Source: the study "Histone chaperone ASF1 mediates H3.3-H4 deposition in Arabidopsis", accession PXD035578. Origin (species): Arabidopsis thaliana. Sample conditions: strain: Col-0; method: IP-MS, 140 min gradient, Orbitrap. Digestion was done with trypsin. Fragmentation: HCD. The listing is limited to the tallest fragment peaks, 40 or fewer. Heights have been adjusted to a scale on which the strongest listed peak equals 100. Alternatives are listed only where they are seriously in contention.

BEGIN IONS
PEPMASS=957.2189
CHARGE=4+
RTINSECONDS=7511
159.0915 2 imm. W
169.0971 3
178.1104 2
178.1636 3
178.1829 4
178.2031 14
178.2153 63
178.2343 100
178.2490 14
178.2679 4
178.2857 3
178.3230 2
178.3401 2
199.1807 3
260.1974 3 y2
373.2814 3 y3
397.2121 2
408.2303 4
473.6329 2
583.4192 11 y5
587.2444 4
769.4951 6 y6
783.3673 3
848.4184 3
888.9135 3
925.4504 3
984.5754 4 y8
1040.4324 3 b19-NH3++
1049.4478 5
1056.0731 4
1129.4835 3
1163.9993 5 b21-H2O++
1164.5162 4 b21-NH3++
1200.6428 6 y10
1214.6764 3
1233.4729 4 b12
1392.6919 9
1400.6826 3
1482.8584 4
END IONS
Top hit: DKTENDAADTGDYM[+15.9949]IKPQSFTPAIDTSQWPILLK (prob. 0.60)
Measured neutral mass: 3824.846 Da